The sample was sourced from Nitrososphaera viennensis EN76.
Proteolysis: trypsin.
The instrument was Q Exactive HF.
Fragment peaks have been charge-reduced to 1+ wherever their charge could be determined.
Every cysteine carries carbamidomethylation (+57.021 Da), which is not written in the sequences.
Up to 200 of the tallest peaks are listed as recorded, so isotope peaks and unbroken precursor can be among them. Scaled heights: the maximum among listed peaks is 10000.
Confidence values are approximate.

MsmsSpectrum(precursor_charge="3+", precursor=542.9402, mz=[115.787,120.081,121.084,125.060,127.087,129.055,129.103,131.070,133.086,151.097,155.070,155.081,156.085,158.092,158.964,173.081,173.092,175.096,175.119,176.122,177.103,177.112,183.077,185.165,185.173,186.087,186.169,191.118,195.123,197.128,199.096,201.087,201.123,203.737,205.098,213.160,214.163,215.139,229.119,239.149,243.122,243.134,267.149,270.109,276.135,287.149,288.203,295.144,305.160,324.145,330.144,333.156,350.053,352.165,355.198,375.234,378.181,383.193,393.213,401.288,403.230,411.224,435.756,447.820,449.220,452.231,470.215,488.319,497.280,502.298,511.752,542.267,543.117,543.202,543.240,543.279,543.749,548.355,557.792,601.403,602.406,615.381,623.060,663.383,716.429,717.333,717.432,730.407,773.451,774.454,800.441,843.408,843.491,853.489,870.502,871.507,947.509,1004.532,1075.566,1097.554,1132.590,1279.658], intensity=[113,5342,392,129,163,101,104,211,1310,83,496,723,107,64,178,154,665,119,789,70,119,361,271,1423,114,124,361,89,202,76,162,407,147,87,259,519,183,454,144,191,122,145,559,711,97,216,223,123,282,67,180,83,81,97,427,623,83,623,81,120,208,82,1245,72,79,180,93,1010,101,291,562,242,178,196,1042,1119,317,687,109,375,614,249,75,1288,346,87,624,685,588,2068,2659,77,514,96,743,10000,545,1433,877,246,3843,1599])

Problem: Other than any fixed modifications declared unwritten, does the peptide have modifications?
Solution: No, there is none to report.

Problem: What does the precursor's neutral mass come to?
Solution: 1625.799 Da, where the mass equals 3 times (m/z − 1.00728).

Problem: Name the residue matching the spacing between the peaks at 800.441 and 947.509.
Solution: Gap of 147.068 observed, consistent with residue mass 147.068 for phenylalanine (F).

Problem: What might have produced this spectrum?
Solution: EAFFGAGFHDFILR
Reliability: 99%

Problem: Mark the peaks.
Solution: Imm-F = 120.081 | Imm-F 13C = 121.084 | y1-NH3 = 158.092 | a2 = 173.092 | y1 = 175.119 | y1 13C = 176.122 | b2-H2O = 183.077 | int. GAG = 186.087 | b2 = 201.087 | int. FGA = 276.135 | y2 = 288.203 | b3-H2O = 330.144 | int. FGAG = 333.156 | int. FFG = 352.165 | y3 = 401.288 | y4 = 548.355 | y10-H2O++ = 557.792 | y5 = 663.383 | y6 = 800.441 | y7 = 947.509 | y8 = 1004.532 | y9 = 1075.566 | y10 = 1132.590 | y11 = 1279.658